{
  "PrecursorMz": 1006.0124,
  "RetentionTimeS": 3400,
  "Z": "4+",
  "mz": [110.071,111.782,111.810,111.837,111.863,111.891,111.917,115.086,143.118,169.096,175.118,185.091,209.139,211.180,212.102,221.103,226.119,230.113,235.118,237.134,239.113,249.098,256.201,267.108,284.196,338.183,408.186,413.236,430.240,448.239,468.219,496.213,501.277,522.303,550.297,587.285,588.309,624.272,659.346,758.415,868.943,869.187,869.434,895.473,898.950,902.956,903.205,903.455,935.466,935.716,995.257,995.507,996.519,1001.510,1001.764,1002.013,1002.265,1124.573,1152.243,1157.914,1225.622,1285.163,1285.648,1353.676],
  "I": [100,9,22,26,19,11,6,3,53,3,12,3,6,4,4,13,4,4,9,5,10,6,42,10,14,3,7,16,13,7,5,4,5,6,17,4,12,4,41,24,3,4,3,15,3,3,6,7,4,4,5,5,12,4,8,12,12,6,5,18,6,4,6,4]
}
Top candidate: [+57.0215]-LIEHPSSSHQMLSEIRPQAIEQVQTQTHVASAPASR
Confidence: 40%
Measured neutral mass: 4020.020 Da
Matched peaks:
y1+ 175.12
y4+ 430.24
y5+ 501.28
y6+ 588.31
y7+ 659.35
y8+ 758.42
y9+ 895.47
y9++ 448.24
y10+ 996.52
y11+ 1124.57
y12+ 1225.62
y13+ 1353.68
y32+++ 1157.91
y33++++ 902.96
b2+ 284.20
b3+ 413.24
b4+ 550.30
b10++ 587.29
y17-NH3++ 903.46
a1+ 143.12
a2+ 256.20
a4+ 522.30
precursor-H2O++++ 1001.51
int. AP 169.10
int. PS 185.09
int. HV-CO 209.14
int. QT-H2O 212.10
int. TH-H2O 221.10
int. PQ 226.12
int. QT 230.11
int. HP 235.12
int. HV 237.13
int. TH 239.11
int. EH-H2O 249.10
int. EH 267.11
int. THV 338.18
int. TQTH 468.22
int. PSSSH 496.21
int. PSSSHQ 624.27
H immonium 110.07
y33++++ isotope 903.21
precursor-H2O++++ isotope 1001.76
precursor-H2O++++ 2nd isotope 1002.01
precursor-H2O++++ 3rd isotope 1002.27

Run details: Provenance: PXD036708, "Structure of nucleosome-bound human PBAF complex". Sample species: Homo sapiens. Structural study of the recombinant 13-subunit human PBAF chromatin remodeling complex bound to an in vitro acetylated nucleosome in the ADP-BeF3 state. Cross-linking mass spectrometry of the PBAF-nucleosome complex supported cryo-EM model building; the three runs are repeat injections of one cross-linked sample. Sample conditions: strain: Expi293F; material: purified recombinant PBAF complex bound to acetylated nucleosome; treatment: DSS cross-linking with ADP-BeF3. Digestion protease: trypsin. Fragmentation was carried out by HCD, with Q Exactive as the instrument.